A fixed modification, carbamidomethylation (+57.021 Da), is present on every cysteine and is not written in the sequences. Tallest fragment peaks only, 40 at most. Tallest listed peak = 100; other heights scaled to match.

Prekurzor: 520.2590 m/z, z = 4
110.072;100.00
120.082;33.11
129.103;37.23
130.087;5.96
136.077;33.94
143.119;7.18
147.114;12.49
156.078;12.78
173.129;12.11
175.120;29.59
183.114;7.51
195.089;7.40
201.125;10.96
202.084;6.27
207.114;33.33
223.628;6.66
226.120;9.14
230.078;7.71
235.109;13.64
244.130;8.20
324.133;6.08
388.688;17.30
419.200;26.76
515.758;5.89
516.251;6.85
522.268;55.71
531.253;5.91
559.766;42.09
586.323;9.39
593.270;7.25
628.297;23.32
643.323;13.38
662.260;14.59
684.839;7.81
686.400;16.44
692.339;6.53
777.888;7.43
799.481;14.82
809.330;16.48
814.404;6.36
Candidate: EGHTVSVLHGGLDNTDRDR (prob. 99%)
Chemical formula: C84H136N30O32
Calculated monoisotopic mass: 2076.9937 Da
Precursor error: +6.3 ppm
Backbone bonds with an ion: 9 of 18
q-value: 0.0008
From protein: ATP-dependent RNA helicase DBP5 (DBP5, Q5AJD0)
Location: 411-429
Taxon: Candida albicans
Neutral mass: 2077.007 Da
Matched peaks: 110.072: imm. H, 173.129: TV-CO internal, 175.120: y1, 183.114: TV-H2O internal, 195.089: GH internal, 201.125: TV internal, 202.084: DN-CO internal, 223.628: y3++, 230.078: DN internal, 324.133: b3, 388.688: y6++, 419.200: y11+++, 515.758: precursor-H2O++++, 531.253: y9++, 559.766: y10++, 593.270: b6-H2O, 628.297: y11++, 684.839: y12++, 692.339: b7-H2O, 777.888: y14++

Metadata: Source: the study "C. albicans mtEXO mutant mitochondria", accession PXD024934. The biological source of the sample is Candida albicans. Sample conditions: material: isolated mitochondria; extract: FASP trypsin digest. Digestion: trypsin. Fragmentation by HCD; spectra measured on LTQ Orbitrap Elite.